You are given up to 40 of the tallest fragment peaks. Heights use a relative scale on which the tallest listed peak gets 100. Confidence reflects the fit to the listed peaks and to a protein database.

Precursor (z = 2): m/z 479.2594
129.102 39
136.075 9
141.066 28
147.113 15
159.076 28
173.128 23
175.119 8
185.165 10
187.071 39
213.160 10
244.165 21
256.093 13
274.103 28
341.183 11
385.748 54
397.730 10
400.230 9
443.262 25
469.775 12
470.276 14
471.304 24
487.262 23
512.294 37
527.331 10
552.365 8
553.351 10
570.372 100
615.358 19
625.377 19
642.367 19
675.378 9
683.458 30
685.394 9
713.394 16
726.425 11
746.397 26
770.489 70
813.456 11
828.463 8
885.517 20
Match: GSSTISHLR
Conf.: highly likely
Runners-up: n/a
Chemical formula: C39H68N14O14
Calculated monoisotopic mass: 956.5039 Da
Error: +0.3 ppm
Intensity explained: 10%
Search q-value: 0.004
Taxon: Akkermansia muciniphila
Cleavage: one end was not made by the enzyme
Fragment ions: [(175.119, "y1+"), (512.294, "y4+"), (625.377, "y5+"), (726.425, "y6+"), (813.456, "y7+")]

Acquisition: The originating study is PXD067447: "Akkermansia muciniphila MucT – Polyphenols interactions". The sample was sourced from Akkermansia muciniphila ATCC BAA-835. Recorded for this sample: strain: MucT (ATCC BAA-835); material: cells; medium: basal medium; treatment: vehicle control; time: 21 h. The digesting enzyme was trypsin. Setup: Orbitrap Exploris 480, HCD.